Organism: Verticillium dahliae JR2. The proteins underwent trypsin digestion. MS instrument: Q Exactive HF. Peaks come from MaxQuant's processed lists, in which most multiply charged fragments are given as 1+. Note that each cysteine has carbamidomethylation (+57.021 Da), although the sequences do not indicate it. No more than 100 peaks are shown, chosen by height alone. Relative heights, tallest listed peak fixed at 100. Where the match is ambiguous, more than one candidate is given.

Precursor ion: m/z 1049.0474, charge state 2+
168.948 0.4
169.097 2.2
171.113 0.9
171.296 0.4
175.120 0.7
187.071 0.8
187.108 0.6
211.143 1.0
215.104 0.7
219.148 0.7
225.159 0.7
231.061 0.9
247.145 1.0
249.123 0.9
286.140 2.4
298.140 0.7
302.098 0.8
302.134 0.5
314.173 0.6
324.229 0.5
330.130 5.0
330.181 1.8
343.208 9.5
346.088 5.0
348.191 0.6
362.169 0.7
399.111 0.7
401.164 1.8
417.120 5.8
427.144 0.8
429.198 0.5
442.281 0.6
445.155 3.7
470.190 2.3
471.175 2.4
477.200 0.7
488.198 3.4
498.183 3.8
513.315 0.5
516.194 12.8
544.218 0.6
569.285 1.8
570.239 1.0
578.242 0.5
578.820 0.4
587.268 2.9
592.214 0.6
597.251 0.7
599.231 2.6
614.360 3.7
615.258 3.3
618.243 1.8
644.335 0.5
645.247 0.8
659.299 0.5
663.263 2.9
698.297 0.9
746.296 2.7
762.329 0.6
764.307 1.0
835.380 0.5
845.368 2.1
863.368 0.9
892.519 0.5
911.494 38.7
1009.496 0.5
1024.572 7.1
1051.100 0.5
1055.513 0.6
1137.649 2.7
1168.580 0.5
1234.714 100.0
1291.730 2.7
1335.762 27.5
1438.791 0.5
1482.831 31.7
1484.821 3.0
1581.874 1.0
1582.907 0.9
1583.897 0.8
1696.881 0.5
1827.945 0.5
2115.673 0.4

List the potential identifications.
VADDDVFTPIIPAETAVPAR, near certain, 99%

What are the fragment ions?
169.097 (int(PA)) | 171.113 (b2) | 175.120 (y1) | 187.071 (int(AD)) | 187.108 (int(DV-CO)) | 211.143 (int(PI)) | 215.104 (int(DV)) | 219.148 (int(VF-CO)) | 231.061 (int(DD)) | 247.145 (int(VF)) | 249.123 (int(FT)) | 286.140 (b3) | 298.140 (int(PAE)) | 302.098 (int(ADD)) | 302.134 (int(AET)) | 324.229 (int(PII)) | 330.130 (int(DDV)) | 330.181 (int(VFT-H2O)) | 343.208 (y3) | 346.088 (int(DDD)) | 348.191 (int(VFT)) | 362.169 (int(DVF)) | 401.164 (b4) | 442.281 (y4) | 445.155 (int(DDDV)) | 477.200 (int(DDVF)) | 488.198 (a5) | 498.183 (b5-H2O) | 513.315 (y5) | 516.194 (b5) | 587.268 (a6) | 597.251 (b6-H2O) | 614.360 (y6) | 615.258 (b6) | 762.329 (b7) | 835.380 (a8) | 845.368 (b8-H2O) | 863.368 (b8) | 911.494 (y9) | 1024.572 (y10) | 1055.513 (b10-H2O) | 1137.649 (y11) | 1168.580 (b11-H2O) | 1234.714 (y12) | 1335.762 (y13) | 1482.831 (y14)